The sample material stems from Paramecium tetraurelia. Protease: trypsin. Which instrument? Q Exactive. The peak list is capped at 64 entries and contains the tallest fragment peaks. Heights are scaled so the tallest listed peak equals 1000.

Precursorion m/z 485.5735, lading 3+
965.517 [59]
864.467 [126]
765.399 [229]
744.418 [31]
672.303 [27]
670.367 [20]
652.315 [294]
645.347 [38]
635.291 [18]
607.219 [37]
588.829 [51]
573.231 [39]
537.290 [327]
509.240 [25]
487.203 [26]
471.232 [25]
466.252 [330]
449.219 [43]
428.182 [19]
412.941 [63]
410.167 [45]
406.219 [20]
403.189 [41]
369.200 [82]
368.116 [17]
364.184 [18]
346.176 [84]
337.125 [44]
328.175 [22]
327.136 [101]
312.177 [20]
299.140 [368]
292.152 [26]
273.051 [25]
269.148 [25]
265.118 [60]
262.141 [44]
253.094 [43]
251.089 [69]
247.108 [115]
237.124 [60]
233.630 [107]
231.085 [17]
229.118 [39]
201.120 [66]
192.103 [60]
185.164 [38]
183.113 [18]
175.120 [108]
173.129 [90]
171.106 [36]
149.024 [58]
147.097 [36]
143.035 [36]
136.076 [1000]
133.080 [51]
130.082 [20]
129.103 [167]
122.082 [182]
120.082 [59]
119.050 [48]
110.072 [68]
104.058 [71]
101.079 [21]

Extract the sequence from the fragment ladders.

Precursor (3+) at m/z 485.5735: neutral mass 1453.699 Da.

Stepping through the y ions from the C-terminus, beginning from water plus a proton (19.018):
y1 175.120: +156.102 = R
y2 312.177: +137.057 = H
y3 369.200: +57.023 = G
y4 466.252: +97.052 = P
y5 537.290: +71.038 = A
y6 652.315: +115.025 = D
y7 765.399: +113.084 = L/I
y8 864.467: +99.068 = V
y9 965.517: +101.050 = T
Step from the final y ion to the whole peptide (MH+): 489.19 = a gap (residues unknown)

From these steps alone: {489.19}TVLDAPGHR. L = Leu or Ile.

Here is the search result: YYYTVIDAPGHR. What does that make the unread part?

489.19 = YYY (calculated 489.190)
The whole peptide comes to 1453.699 Da, against 1453.699 measured.

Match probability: 99%
Fragment matches:
  175.120 y(1)
  312.177 y(2)
  369.200 y(3)
  466.252 y(4)
  233.630 y(4)^2+
  537.290 y(5)
  269.148 y(5)^2+
  652.315 y(6)
  765.399 y(7)
  864.467 y(8)
  965.517 y(9)
  327.136 b(2)
  635.291 y(6)-NH3
  573.231 b(4)-H2O
  672.303 b(5)-H2O
  299.140 a(2)
  229.118 ID internal
  237.124 YT-CO internal
  247.108 YT-H2O internal
  265.118 YT internal
  346.176 YTV-H2O internal
  364.184 YTV internal
  428.182 YYT internal
  110.072 immonium H
  136.076 immonium Y